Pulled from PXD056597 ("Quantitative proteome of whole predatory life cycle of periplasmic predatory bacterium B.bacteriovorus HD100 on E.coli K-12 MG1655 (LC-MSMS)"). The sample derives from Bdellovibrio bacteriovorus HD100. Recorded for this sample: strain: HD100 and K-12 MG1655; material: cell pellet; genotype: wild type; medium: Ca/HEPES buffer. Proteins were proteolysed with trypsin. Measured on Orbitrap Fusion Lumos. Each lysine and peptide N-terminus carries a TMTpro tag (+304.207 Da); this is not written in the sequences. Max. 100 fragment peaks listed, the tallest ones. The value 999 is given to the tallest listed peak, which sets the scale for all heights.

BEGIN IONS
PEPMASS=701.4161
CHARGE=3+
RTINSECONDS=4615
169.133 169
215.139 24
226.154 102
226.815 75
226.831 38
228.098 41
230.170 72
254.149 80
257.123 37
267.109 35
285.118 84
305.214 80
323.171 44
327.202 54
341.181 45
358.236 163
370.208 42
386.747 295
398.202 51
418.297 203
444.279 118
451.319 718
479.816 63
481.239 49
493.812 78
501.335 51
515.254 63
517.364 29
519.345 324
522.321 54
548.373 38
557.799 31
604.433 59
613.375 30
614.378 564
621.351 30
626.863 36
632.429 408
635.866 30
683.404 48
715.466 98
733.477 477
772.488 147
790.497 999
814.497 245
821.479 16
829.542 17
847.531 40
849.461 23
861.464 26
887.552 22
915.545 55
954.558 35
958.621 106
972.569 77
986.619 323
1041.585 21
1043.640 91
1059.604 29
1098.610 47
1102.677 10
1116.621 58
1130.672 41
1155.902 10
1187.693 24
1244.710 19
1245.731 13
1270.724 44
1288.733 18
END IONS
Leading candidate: LTITGPVGSGTLSYK (0.99)
Error: -0.7 ppm
Bond coverage: 13 of 14
Source protein: Lipoprotein (Bd3129, Q6MIM5)
Taxon: Bdellovibrio bacteriovorus
Neutral mass: 2101.226 Da
Labelled peaks: 790.50: b5 | 451.32: y1 | 614.38: y2 | 733.48: b4 | 632.43: b3 | 519.35: b2 | 986.62: b7 | 814.50: y4 | 418.30: b1 | 772.49: b5-H2O | 958.62: a7 | 715.47: b4-H2O | 1043.64: b8 | 305.21: cleaved tag | 254.15: internal GPV | 972.57: y6 | 604.43: a3 | 1116.62: y8 | 915.55: y5 | 501.34: b2-H2O | 398.20: internal PVGSG | 683.40: y3-H2O | 1098.61: y8-H2O | 341.18: internal PVGS | 1270.72: b11-H2O | 1130.67: b9 | 954.56: y6-H2O | 1059.60: y7 | 1187.69: b10 | 215.14: internal TI | 887.55: b6 | 1041.59: y7-H2O | 1288.73: b11 | 1102.68: a9